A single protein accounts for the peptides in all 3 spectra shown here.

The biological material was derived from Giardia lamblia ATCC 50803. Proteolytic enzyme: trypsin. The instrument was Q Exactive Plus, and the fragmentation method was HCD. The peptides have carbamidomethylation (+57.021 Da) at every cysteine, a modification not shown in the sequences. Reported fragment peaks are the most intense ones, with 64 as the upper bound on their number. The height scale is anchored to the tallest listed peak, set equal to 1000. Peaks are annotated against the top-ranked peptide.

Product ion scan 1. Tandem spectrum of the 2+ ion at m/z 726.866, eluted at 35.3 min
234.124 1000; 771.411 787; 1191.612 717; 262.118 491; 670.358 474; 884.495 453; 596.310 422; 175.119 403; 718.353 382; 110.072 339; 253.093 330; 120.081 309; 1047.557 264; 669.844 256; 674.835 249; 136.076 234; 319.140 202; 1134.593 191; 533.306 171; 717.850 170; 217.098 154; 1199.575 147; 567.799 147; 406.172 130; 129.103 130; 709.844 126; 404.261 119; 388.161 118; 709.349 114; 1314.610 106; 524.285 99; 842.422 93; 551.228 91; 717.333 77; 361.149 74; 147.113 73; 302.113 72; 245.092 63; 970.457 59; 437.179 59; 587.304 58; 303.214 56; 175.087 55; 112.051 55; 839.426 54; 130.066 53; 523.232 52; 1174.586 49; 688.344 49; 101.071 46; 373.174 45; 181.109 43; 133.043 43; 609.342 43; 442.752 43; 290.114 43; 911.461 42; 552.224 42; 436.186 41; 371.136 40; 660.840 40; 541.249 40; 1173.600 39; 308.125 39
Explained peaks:
* 175.119 = y1
* 303.214 = y2
* 404.261 = y3
* 533.306 = y4
* 670.358 = y5
* 771.411 = y6
* 884.495 = y7
* 442.752 = y7²⁺
* 1047.557 = y8
* 524.285 = y8²⁺
* 1134.593 = y9
* 567.799 = y9²⁺
* 1191.612 = y10
* 596.310 = y10²⁺
* 669.844 = y11²⁺
* 262.118 = b2
* 319.140 = b3
* 406.172 = b4
* 1173.600 = y10-H2O
* 1174.586 = y10-NH3
* 587.304 = y10-H2O²⁺
* 660.840 = y11-H2O²⁺
* 245.092 = b2-NH3
* 302.113 = b3-NH3
* 388.161 = b4-H2O
* 551.228 = b5-H2O
* 234.124 = a2
* 718.353 = parent-NH3²⁺
* 290.114 = GSY-H2O internal
* 308.125 = GSY internal
* 110.072 = H immonium
* 120.081 = F immonium
* 136.076 = Y immonium
Peptide: NFGSYITHETKR
Estimated probability: 99%

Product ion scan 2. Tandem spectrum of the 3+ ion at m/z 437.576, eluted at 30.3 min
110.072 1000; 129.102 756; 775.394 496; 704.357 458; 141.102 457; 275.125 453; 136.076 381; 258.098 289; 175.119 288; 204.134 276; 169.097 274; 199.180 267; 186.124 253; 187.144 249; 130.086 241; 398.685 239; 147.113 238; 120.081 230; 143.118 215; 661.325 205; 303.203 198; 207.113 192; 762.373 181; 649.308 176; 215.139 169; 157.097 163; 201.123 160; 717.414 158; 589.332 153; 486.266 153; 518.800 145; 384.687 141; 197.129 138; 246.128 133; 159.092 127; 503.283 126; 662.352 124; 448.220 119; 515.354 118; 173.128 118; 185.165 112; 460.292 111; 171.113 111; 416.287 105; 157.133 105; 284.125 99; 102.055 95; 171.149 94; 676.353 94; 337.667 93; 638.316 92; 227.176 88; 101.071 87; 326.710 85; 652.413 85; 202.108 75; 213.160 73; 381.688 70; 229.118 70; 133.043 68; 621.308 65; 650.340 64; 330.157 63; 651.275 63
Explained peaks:
* 147.113 = y1
* 204.134 = y2
* 303.203 = y3
* 416.287 = y4
* 515.354 = y5
* 652.413 = y6
* 326.710 = y6²⁺
* 518.800 = y9²⁺
* 275.125 = b2
* 330.157 = b5²⁺
* 398.685 = b6²⁺
* 448.220 = b7²⁺
* 129.102 = y1-H2O
* 130.086 = y1-NH3
* 186.124 = y2-H2O
* 110.072 = H immonium
* 159.092 = W immonium
Peptide: HHPTWHVIVGK
Estimated probability: 99%

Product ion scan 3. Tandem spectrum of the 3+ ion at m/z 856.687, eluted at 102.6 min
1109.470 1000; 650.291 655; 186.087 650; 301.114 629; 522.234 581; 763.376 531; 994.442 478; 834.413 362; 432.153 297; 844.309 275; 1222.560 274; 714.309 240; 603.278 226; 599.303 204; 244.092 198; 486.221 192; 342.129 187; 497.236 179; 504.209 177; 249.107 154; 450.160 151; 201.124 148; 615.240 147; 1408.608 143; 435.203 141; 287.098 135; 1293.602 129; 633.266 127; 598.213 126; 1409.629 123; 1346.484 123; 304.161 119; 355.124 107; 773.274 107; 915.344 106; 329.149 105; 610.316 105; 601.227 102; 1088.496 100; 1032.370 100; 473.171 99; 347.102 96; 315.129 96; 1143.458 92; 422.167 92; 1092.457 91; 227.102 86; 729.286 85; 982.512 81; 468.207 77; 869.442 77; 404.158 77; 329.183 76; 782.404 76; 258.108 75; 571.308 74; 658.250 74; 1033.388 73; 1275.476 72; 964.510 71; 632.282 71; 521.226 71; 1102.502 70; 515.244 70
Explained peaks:
* 304.161 = y2
* 435.203 = y3
* 522.234 = y4
* 650.291 = y5
* 763.376 = y6
* 834.413 = y7
* 994.442 = y8
* 1109.470 = y9
* 1222.560 = y10
* 1293.602 = y11
* 1408.608 = y12
* 186.087 = b2
* 301.114 = b3
* 432.153 = b4
* 658.250 = b6
* 773.274 = b7
* 1032.370 = b9
* 632.282 = y5-H2O
* 633.266 = y5-NH3
* 404.158 = a4
* 227.102 = PE internal
* 244.092 = QD internal
* 315.129 = QDA internal
* 329.183 = IQS internal
* 342.129 = PED internal
* 347.102 = DCA internal
* 473.171 = DMPE internal
* 601.227 = PEDMQ internal
* 729.286 = PEDMQQ internal
Peptide: NADMPEDMQQDAIDCAIQSMER
Estimated probability: 99%

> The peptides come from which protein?
Dynein light chain (GL50803_009848, A8BL61, Giardia intestinalis).

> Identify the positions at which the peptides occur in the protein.
NADMPEDMQQDAIDCAIQSMER (10-31), HHPTWHVIVGK (50-60), NFGSYITHETKR (61-72).

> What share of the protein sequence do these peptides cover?
They cover 45 of 89 residues (51%).